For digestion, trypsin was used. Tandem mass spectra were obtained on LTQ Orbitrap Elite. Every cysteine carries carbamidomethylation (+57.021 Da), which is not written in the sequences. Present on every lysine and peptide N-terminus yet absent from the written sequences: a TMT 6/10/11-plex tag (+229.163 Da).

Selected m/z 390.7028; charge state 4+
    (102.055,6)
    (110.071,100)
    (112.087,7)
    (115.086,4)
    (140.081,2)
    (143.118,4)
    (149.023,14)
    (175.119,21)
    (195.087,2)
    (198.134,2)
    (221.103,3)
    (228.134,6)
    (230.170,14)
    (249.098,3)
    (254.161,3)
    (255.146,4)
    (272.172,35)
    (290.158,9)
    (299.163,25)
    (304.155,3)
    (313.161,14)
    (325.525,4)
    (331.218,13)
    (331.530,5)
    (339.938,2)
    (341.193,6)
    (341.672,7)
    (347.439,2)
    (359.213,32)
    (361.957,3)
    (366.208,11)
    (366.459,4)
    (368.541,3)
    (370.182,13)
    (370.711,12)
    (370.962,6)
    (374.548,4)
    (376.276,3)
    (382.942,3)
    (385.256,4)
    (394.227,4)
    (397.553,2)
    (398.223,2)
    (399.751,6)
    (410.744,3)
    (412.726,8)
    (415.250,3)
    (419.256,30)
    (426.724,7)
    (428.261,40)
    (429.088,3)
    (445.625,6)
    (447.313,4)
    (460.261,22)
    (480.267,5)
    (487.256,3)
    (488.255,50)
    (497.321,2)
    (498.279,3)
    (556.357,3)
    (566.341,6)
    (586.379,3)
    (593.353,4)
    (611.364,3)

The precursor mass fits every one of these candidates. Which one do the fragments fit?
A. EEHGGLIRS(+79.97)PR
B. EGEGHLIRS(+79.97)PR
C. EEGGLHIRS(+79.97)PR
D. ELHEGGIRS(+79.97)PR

EEHGGLIRS(+79.97)PR, listed as A.

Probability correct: 0.99
Matched peaks:
mz,ion
102.06,immonium E
110.07,immonium H
112.09,immonium R-NH3
175.12,y(1)+
195.09,internal HG
228.13,internal GGL
230.17,cleaved tag
254.16,y(2)-H2O+
255.15,y(2)-NH3+
272.17,y(2)+
304.16,b(3)-H2O++
313.16,b(3)++
331.22,a(1)+
341.19,y(3)-H3PO4+
341.67,b(4)++
359.21,b(1)+
366.21,p-H3PO4++++
366.46,p-H3PO4++++ iso1
370.18,b(5)++
374.55,b(8)+++
419.26,y(8)-H3PO4++
426.72,b(6)++
460.26,a(2)+
488.26,b(2)+